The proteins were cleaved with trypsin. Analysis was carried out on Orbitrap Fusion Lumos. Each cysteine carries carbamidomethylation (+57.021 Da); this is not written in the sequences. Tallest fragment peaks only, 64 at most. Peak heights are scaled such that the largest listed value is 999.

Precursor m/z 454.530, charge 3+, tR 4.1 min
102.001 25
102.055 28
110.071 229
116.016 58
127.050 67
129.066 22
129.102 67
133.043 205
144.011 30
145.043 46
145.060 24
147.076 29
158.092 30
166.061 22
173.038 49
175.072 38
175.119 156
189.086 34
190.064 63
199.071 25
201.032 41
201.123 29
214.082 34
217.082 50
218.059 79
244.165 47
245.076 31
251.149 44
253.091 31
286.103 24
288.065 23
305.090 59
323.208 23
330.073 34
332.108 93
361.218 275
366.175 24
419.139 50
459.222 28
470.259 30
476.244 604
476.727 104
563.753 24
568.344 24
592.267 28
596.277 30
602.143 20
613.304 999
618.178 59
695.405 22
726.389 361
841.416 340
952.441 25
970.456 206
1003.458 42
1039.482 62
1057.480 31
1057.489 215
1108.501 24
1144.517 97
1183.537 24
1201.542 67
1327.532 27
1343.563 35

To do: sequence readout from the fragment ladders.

Taking the precursor at m/z 454.530 with its charge of 3+, we get a neutral mass of 1360.568 Da.

y series, C-terminal end first, starting from the mass of water plus a proton (19.018):
y1 175.119: +156.101 = R
y(n) 361.218: +186.099 = a gap, perhaps W, or S + V
y(n) 476.244: +115.026 = D
y(n) 613.304: +137.060 = H
y(n) 726.389: +113.085 = L/I
y(n) 841.416: +115.027 = D
y(n) 970.456: +129.040 = E
y(n) 1057.489: +87.033 = S
y(n) 1144.517: +87.028 = S
y(n) 1201.542: +57.025 = G
Last y ion to whole peptide (MH+): 160.03 = C(+57.02)

b fragments, read from the N-terminus, starting with one proton (1.007):
b2 218.059: +217.052 = a gap, perhaps C(+57.02) + G
b3 305.090: +87.031 = S

Together the steps give CGSSEDLHD<186.099>R, with each open stretch written as its mass. Read L as L or I.

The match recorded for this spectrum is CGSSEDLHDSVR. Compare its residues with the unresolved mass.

186.099: SV, 186.100 by calculation
Whole peptide: calculated 1360.568 Da, measured 1360.568.

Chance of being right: 99%
Peak assignments: immonium E (102.055), immonium H (110.071), int. GS-H2O (127.050), a1 (133.043), int. GS (145.060), int. SS-CO (147.076), y1-NH3 (158.092), int. SS (175.072), y1 (175.119), int. SE-CO (189.086), a2 (190.064), int. SE-H2O (199.071), int. SE (217.082), b2 (218.059), int. ED (245.076), int. LH (251.149), int. HD (253.091), b3 (305.090), int. SED (332.108), y3 (361.218), int. DLH (366.175), int. SSED (419.139), y4-NH3 (459.222), y4 (476.244), y8-H2O(2+) (476.727), y10-H2O(2+) (563.753), y11-H2O(2+) (592.267), y5-NH3 (596.277), y5 (613.304), b6-H2O (618.178), y6 (726.389), y7 (841.416), y8-H2O (952.441), y8 (970.456), y9-H2O (1039.482), y9 (1057.489), y10 (1144.517), y11-H2O (1183.537), y11 (1201.542)